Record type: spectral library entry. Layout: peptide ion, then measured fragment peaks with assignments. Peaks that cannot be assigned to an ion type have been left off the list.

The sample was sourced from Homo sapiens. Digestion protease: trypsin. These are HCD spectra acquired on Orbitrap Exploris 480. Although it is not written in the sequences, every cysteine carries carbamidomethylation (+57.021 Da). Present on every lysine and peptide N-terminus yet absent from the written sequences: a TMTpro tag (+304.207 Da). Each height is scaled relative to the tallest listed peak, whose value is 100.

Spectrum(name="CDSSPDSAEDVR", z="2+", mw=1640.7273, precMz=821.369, data=[(157.108, 1.3, "y1-H2O"), (158.092, 4.0, "y1-NH3"), (175.119, 19.3, "y1"), (257.160, 4.4, "y2-NH3"), (274.187, 100.0, "y2"), (305.214, 1.9, "whole tag"), (372.187, 1.7, "y3-NH3"), (389.213, 5.4, "y3"), (403.145, 1.7, "DSAE internal"), (437.249, 2.1, "a1"), (465.245, 5.8, "b1"), (500.197, 2.1, "PDSAE internal"), (580.271, 17.3, "b2"), (615.224, 6.9, "PDSAED internal"), (658.313, 1.9, "y6-H2O"), (659.297, 1.3, "y6-NH3"), (667.302, 6.0, "b3"), (676.325, 72.8, "y6"), (726.340, 5.4, "a4"), (736.325, 4.8, "b4-H2O"), (754.334, 22.6, "b4"), (773.341, 4.6, "y7-H2O"), (774.324, 3.1, "y7-NH3"), (791.351, 7.3, "y7"), (812.361, 3.3, "prec-H2O²⁺"), (851.385, 1.7, "b5"), (871.377, 2.7, "y8-NH3"), (888.404, 9.6, "y8"), (966.414, 21.8, "b6"), (975.437, 1.7, "y9"), (1044.451, 1.8, "y10-H2O"), (1053.451, 2.5, "b7"), (1062.468, 22.0, "y10"), (1177.496, 3.2, "y11"), (1253.529, 2.9, "b9"), (1368.552, 15.1, "b10")])
P(correct): 0.99

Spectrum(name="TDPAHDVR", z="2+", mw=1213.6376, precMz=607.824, data=[(110.071, 8.2, "immonium H"), (158.092, 2.4, "y1-NH3"), (175.118, 15.3, "y1"), (253.092, 3.1, "HD internal"), (257.160, 2.8, "y2-NH3"), (274.187, 73.2, "y2"), (305.214, 1.4, "whole tag"), (306.155, 1.7, "PAH internal"), (372.187, 1.2, "y3-NH3"), (389.213, 2.6, "y3"), (406.261, 3.1, "b1"), (413.722, 1.5, "b5²⁺"), (421.182, 5.6, "DPAH internal"), (471.235, 6.7, "b6²⁺"), (503.278, 1.2, "b2-H2O"), (509.245, 2.1, "y4-NH3"), (520.250, 2.8, "PAHDV internal"), (520.769, 1.0, "b7²⁺"), (521.288, 41.9, "b2"), (526.272, 1.4, "y4"), (599.311, 1.5, "prec-NH3²⁺"), (661.382, 2.2, "a4"), (676.350, 1.4, "y6-H2O"), (677.334, 5.5, "y6-NH3"), (689.377, 7.3, "b4"), (694.361, 100.0, "y6"), (798.441, 1.6, "a5"), (809.387, 1.3, "y7"), (826.435, 2.4, "b5"), (941.462, 17.9, "b6")])
P(correct): 0.99

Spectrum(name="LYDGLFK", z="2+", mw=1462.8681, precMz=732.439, data=[(120.081, 86.3, "immonium F"), (136.075, 33.9, "immonium Y"), (305.214, 96.2, "whole tag"), (390.303, 42.3, "a1"), (418.297, 92.8, "b1"), (451.319, 92.3, "y1"), (581.360, 28.0, "b2"), (598.387, 54.1, "y2"), (696.387, 89.7, "b3"), (711.473, 13.5, "y3"), (753.409, 36.6, "b4"), (768.492, 100.0, "y4"), (838.496, 24.4, "a5"), (866.491, 43.3, "b5"), (883.519, 32.9, "y5"), (985.572, 7.8, "a6"), (1013.562, 25.0, "b6"), (1046.581, 37.8, "y6")])
P(correct): 0.99

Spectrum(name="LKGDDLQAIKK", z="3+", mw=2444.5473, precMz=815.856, data=[(305.214, 64.3, "whole tag"), (390.304, 12.9, "a1"), (418.297, 32.6, "b1"), (451.319, 100.0, "y1"), (511.829, 9.0, "b4²⁺"), (534.374, 14.6, "y4²⁺"), (569.341, 32.9, "b5²⁺"), (625.882, 11.7, "b6²⁺"), (654.944, 28.8, "y6²⁺"), (689.912, 33.2, "b7²⁺"), (725.431, 24.0, "b8²⁺"), (810.183, 12.8, "prec-NH3³⁺"), (850.603, 10.1, "b2"), (883.620, 37.4, "y2"), (996.707, 16.6, "y3"), (998.118, 19.7, "b10²⁺"), (1014.634, 13.5, "y10²⁺"), (1022.643, 33.9, "b4"), (1067.742, 21.5, "y4"), (1137.671, 38.2, "b5"), (1250.763, 9.7, "b6"), (1308.885, 12.8, "y6"), (1378.815, 13.8, "b7"), (1423.910, 12.3, "y7"), (1449.857, 17.5, "b8"), (1562.943, 16.2, "b9")])
P(correct): 0.99

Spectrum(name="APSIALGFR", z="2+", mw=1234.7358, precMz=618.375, data=[(120.080, 82.9, "immonium F"), (158.092, 20.3, "y1-NH3"), (175.119, 62.8, "y1"), (305.214, 100.0, "whole tag"), (348.256, 25.1, "a1"), (362.182, 15.8, "y3-NH3"), (369.212, 19.2, "PSIA internal"), (376.251, 82.2, "b1"), (482.295, 11.9, "PSIAL internal"), (492.290, 7.9, "y4"), (560.334, 14.1, "b3"), (563.328, 9.1, "y5"), (645.422, 12.6, "a4"), (673.420, 23.5, "b4"), (716.462, 8.3, "a5"), (744.455, 37.6, "b5"), (843.469, 14.3, "y8-NH3"), (857.535, 7.3, "b6"), (860.497, 97.8, "y8"), (914.565, 15.0, "b7")])
P(correct): 0.99

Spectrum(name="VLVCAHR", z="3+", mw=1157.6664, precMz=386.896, data=[(110.071, 45.8, "immonium H"), (112.087, 3.0, "immonium R-NH3"), (156.592, 3.3, "y2²⁺"), (157.108, 1.6, "y1-H2O"), (158.092, 7.4, "y1-NH3"), (175.119, 42.5, "y1"), (181.108, 2.2, "AH-CO internal"), (209.103, 8.7, "AH internal"), (263.613, 3.8, "y4-NH3²⁺"), (272.126, 3.7, "y4²⁺"), (294.167, 1.6, "y2-H2O"), (295.151, 10.5, "y2-NH3"), (305.214, 23.2, "whole tag"), (312.177, 11.1, "y2"), (366.188, 3.4, "y3-NH3"), (369.133, 6.0, "CAH internal"), (376.287, 30.2, "a1"), (383.214, 20.2, "y3"), (404.282, 100.0, "b1"), (489.371, 5.1, "a2"), (517.366, 53.2, "b2"), (525.234, 1.4, "y4-H2O"), (526.217, 7.8, "y4-NH3"), (543.245, 49.6, "y4"), (588.439, 1.8, "a3"), (616.434, 5.5, "b3"), (625.285, 2.3, "y5-NH3"), (642.313, 13.7, "y5"), (755.396, 4.5, "y6")])
P(correct): 0.99